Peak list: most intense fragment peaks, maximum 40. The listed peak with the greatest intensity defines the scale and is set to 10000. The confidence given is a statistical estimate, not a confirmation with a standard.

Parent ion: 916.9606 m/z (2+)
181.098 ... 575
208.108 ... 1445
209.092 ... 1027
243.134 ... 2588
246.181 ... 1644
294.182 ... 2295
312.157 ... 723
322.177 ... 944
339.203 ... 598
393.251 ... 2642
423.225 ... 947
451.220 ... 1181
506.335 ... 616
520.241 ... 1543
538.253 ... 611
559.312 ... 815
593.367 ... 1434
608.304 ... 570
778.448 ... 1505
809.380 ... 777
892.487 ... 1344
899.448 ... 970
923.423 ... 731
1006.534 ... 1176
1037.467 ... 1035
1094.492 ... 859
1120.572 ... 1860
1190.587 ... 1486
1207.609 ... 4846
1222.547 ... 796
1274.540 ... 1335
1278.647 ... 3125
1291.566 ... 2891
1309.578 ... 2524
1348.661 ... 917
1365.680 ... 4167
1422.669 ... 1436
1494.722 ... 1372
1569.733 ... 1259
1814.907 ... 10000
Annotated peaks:
ion	m/z
b2-H2O	208.11
b2-NH3	209.09
int(LE)	243.13
y2	246.18
b3-NH3	322.18
b3	339.20
y3	393.25
b4-NH3	451.22
y4	506.34
b5-NH3	538.25
y5	593.37
b6-H2O	608.30
y7	778.45
b8-H2O	809.38
y8	892.49
b9-H2O	923.42
y9	1006.53
b10-H2O	1037.47
b11-H2O	1094.49
y10	1120.57
y11-NH3	1190.59
y11	1207.61
b12-H2O	1222.55
y12	1278.65
b13-H2O	1309.58
y13-NH3	1348.66
y13	1365.68
b14-H2O	1422.67
y14	1494.72
b15-H2O	1569.73
Peptide: QPLESASNNNGQSLFVK (confidence 0.99)
Mods: none
Monoisotopic mass: 1831.9064 Da
Mass error: +0.1 ppm
Intensity explained: 68%
Bonds covered: 12 of 16
Precursor neutral mass: 1831.907 Da

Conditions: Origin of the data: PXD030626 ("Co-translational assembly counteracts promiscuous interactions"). The sample under study is from Saccharomyces cerevisiae. Sample conditions: material: affinity pull-down eluate. Cleaved with trypsin. These spectra were measured on Orbitrap Fusion Lumos. Fragment m/z values are singly charged equivalents where a charge could be assigned, and as recorded otherwise.